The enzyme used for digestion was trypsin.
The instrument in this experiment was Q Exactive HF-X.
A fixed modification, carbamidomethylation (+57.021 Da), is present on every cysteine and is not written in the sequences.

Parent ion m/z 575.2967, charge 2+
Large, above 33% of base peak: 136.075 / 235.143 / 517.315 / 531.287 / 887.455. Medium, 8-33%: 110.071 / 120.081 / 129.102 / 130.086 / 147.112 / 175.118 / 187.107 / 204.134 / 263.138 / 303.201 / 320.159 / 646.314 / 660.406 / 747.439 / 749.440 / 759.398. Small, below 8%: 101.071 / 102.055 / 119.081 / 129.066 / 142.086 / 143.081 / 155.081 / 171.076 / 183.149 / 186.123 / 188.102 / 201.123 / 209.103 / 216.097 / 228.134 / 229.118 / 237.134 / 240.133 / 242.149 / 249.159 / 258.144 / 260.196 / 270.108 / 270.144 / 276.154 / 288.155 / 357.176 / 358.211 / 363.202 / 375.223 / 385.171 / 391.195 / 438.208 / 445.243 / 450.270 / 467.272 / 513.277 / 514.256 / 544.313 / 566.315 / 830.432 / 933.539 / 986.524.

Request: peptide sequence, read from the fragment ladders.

In neutral form, the 2+ precursor at m/z 575.2967 has a mass of 1148.579 Da.

Reading from the C-terminal end, the y series starts at water plus a proton (19.018):
y1 175.118: +156.100 = R
y(n) 531.287: +356.169 = unidentified residues
y(n) 646.314: +115.027 = D
y(n) 759.398: +113.084 = L/I
y(n) 830.432: +71.034 = A
y(n) 887.455: +57.023 = G
y(n) 986.524: +99.069 = V
Last y ion to whole peptide (MH+): 163.06 = Y

b series, read from the N-terminus, starting from a proton (1.007):
b2 263.138: +262.131 = a gap (could be V + Y, in either order)
b3 320.159: +57.021 = G
b4 391.195: +71.036 = A

What the steps support is YVGALD<gap 356.169>R; they leave the rest open. Any L could be I.

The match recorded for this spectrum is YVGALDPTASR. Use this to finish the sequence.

- PTAS: calculated 356.170, observed 356.169
Calculated mass 1148.583 Da; observed 1148.579 Da.

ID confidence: confident, 99%
Fragment assignments: int. GA-CO 101.071; int. GA 129.066; imm. Y 136.075; y1 175.118; int. LD-CO 201.123; int. VGA 228.134; int. LD 229.118; a2 235.143; int. GAL 242.149; b2 263.138; int. PTA 270.144; b3 320.159; int. GALD 357.176; a4 363.202; int. DPTA 385.171; b4 391.195; y5-H2O 513.277; y5-NH3 514.256; y5 531.287; y6 646.314; y7 759.398; y8 830.432; y9 887.455; y10 986.524